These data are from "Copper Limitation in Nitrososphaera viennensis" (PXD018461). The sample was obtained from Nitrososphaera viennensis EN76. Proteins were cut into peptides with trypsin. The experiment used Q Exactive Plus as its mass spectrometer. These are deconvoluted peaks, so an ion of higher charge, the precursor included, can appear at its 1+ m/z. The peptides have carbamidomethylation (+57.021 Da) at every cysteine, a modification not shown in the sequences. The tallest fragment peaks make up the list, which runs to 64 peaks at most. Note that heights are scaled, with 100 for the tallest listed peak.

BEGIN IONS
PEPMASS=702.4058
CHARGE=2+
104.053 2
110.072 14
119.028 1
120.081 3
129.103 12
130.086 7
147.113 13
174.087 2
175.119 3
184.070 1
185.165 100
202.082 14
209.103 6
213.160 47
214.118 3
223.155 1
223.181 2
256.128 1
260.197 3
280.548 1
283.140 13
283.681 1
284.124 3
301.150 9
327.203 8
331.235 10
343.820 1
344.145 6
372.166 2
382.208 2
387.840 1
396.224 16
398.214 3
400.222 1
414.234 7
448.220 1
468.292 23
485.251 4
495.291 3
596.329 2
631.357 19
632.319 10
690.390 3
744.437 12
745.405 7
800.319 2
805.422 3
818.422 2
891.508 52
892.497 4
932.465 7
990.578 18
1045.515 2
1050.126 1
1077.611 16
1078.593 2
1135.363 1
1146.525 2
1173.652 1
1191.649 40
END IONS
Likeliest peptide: IVNSVFLYHAIK
Confidence: very strong
PTMs: none; Formula: C68H106N16O16; Error: -0.2 ppm; From protein: Putative methionine synthase (metH, A0A060HMZ0); Protein's organism: Nitrososphaera viennensis; Measured neutral mass: 1402.797 Da; Order not fixed by the main ion series: I1-V2
Peak assignments: 110.07 Imm-H | 120.08 Imm-F | 129.10 y1-H2O | 130.09 y1-NH3 | 147.11 y1 | 174.09 int NS-CO | 184.07 int NS-H2O | 185.17 a2 | 202.08 int NS | 209.10 int HA | 213.16 b2 | 214.12 int VN | 260.20 y2 | 283.14 int VNS-H2O | 301.15 int VNS | 327.20 b3 | 331.24 y3 | 372.17 int YHA | 396.22 b4-H2O | 400.22 int VNSV | 414.23 b4 | 448.22 int NSVF | 468.29 y4 | 485.25 int LYHA | 495.29 b5-H2O | 596.33 y10++ | 631.36 y5 | 744.44 y6 | 891.51 y7 | 990.58 y8 | 1077.61 y9 | 1173.65 y10-H2O | 1191.65 y10